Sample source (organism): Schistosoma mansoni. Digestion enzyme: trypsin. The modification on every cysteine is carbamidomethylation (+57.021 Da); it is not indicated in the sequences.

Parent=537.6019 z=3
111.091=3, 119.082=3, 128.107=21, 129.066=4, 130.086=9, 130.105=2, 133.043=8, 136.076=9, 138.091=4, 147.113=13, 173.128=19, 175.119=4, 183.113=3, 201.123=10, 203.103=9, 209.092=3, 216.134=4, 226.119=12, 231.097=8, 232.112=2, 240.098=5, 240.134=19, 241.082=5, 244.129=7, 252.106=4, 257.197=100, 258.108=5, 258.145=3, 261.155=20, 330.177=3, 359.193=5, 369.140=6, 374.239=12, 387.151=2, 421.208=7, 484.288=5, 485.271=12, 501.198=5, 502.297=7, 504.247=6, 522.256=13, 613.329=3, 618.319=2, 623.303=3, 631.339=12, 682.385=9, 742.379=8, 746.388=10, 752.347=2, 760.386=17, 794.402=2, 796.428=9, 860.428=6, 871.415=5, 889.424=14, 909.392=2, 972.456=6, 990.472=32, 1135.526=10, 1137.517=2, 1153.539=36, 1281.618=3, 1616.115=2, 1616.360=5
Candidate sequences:
1. VTEKYTEEEQLNK	firm
Mods: none; Precursor mass error: +0.2 ppm; Explained intensity: 59%; Source protein: Putative heat shock protein (A0A3Q0KHG3); Position in protein: 266-278; Species: Schistosoma mansoni; Precursor neutral mass: 1609.784 Da; Residues the ladder does not order: V1-T2
Identified fragments:
111.091=3 [n/a], 119.082=3 [n/a], 128.107=21 [n/a], 129.066=4 [n/a], 130.086=9 [y1-NH3+], 130.105=2 [n/a], 133.043=8 [n/a], 136.076=9 [Y immonium], 138.091=4 [n/a], 147.113=13 [y1+], 173.128=19 [a2+], 175.119=4 [n/a], 183.113=3 [b2-H2O+], 201.123=10 [b2+], 203.103=9 [internal TE-CO], 209.092=3 [n/a], 216.134=4 [n/a], 226.119=12 [n/a], 231.097=8 [internal TE], 232.112=2 [n/a], 240.098=5 [internal EQ-H2O], 240.134=19 [internal EK-H2O], 241.082=5 [n/a], 244.129=7 [y2-NH3+], 252.106=4 [n/a], 257.197=100 [n/a], 258.108=5 [internal EQ], 258.145=3 [internal EK], 261.155=20 [y2+], 330.177=3 [n/a], 359.193=5 [internal TEK], 369.140=6 [internal EEQ-H2O], 374.239=12 [y3+], 387.151=2 [internal EEQ], 421.208=7 [internal EKY], 484.288=5 [y4-H2O+], 485.271=12 [y4-NH3+], 501.198=5 [n/a], 502.297=7 [y4+], 504.247=6 [n/a], 522.256=13 [internal TEKY], 613.329=3 [y5-H2O+], 618.319=2 [n/a], 623.303=3 [n/a], 631.339=12 [y5+], 682.385=9 [n/a], 742.379=8 [y6-H2O+], 746.388=10 [n/a], 752.347=2 [n/a], 760.386=17 [y6+], 794.402=2 [n/a], 796.428=9 [n/a], 860.428=6 [n/a], 871.415=5 [y7-H2O+], 889.424=14 [y7+], 909.392=2 [n/a], 972.456=6 [y8-H2O+], 990.472=32 [y8+], 1135.526=10 [y9-H2O+], 1137.517=2 [n/a], 1153.539=36 [y9+], 1281.618=3 [y10+], 1616.115=2 [n/a], 1616.360=5 [n/a]